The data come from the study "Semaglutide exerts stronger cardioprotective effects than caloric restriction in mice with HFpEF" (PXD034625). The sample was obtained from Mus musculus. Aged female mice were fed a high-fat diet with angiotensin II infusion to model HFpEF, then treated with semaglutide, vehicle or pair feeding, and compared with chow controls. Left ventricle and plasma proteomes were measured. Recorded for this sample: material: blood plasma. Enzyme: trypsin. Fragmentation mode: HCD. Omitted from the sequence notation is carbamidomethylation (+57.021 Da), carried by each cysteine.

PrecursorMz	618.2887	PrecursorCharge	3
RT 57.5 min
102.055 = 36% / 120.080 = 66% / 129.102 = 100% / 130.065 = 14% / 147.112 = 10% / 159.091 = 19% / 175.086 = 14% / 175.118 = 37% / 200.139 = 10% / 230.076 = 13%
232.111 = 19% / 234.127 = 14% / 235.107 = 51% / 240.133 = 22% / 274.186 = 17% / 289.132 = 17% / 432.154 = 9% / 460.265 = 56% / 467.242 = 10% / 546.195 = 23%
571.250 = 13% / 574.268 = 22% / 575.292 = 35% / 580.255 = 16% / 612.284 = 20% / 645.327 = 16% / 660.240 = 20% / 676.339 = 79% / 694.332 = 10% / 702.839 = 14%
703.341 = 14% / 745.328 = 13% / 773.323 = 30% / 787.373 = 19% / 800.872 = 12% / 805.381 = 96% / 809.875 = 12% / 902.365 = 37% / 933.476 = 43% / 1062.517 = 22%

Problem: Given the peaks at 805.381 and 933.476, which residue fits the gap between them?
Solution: Gap 128.095: lysine (K), residue mass 128.095.

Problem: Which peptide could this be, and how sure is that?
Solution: DFWDNLEKETDWVR
Estimated probability: 0.99
Lower-ranked matches: none found

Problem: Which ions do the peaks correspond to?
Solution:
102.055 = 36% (immonium E) / 120.080 = 66% (immonium F) / 129.102 = 100% (n/a) / 130.065 = 14% (n/a) / 147.112 = 10% (n/a) / 159.091 = 19% (immonium W) / 175.086 = 14% (n/a) / 175.118 = 37% (y1) / 200.139 = 10% (n/a) / 230.076 = 13% (int(DN))
232.111 = 19% (n/a) / 234.127 = 14% (n/a) / 235.107 = 51% (a2) / 240.133 = 22% (n/a) / 274.186 = 17% (y2) / 289.132 = 17% (n/a) / 432.154 = 9% (n/a) / 460.265 = 56% (y3) / 467.242 = 10% (y7^2) / 546.195 = 23% (b4-H2O)
571.250 = 13% (n/a) / 574.268 = 22% (n/a) / 575.292 = 35% (y4) / 580.255 = 16% (b9-H2O^2) / 612.284 = 20% (parent-H2O^3) / 645.327 = 16% (y10^2) / 660.240 = 20% (b5-H2O) / 676.339 = 79% (y5) / 694.332 = 10% (y11-NH3^2) / 702.839 = 14% (y11^2)
703.341 = 14% (y11^2+i) / 745.328 = 13% (n/a) / 773.323 = 30% (b6-H2O) / 787.373 = 19% (y6-H2O) / 800.872 = 12% (n/a) / 805.381 = 96% (y6) / 809.875 = 12% (n/a) / 902.365 = 37% (b7-H2O) / 933.476 = 43% (y7) / 1062.517 = 22% (y8)

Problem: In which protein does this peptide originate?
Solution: Apolipoprotein A-I (Apoa1, Q00623), residues 93 to 106.

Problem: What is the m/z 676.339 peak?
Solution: The ion at m/z 676.339 is y5, corresponding to the last 5 residues (TDWVR), charge 1+.

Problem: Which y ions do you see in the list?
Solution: y1, y2, y3, y4, y5, y6, y7, y8, y10 and y11.

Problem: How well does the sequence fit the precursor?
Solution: Computed m/z 618.2882, giving +0.8 ppm error.